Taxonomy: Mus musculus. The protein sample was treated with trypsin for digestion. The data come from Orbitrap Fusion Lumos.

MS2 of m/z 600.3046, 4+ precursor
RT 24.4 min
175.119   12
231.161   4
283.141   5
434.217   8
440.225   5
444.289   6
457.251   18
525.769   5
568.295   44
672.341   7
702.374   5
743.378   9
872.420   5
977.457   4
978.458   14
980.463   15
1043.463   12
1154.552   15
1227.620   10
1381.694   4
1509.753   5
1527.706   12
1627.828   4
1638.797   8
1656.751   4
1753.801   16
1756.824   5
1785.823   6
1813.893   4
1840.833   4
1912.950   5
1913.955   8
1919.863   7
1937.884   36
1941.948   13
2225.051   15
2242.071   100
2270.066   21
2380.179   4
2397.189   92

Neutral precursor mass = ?
(m/z − 1.00728) × 4 = 2397.189 Da.

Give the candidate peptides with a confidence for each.
[+304.2071]-RPSPEGC[+57.0215]RPGQEASQPGGAR
Assignment confidence: 0.99

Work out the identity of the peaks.
175.119  y1 +R
457.251  y5
672.341  y7 +SQ
743.378  y8 +A
872.420  y9 +E
1154.552  y12 +PGQ
1527.706  y15 +GC[+57.0215]R
1656.751  y16 +E
1753.801  y17 +P
1840.833  y18 +S
1937.884  y19 +P
231.161  b1 2+ +[+304.2071]-R
1813.893  b14
1941.948  b15 +Q
440.225  y5-NH3
1919.863  y19-H2O
1227.620  b8-NH3
1381.694  b10-NH3
1509.753  b11-NH3
1638.797  b12-NH3
1913.955  a15
283.141  int. PGQ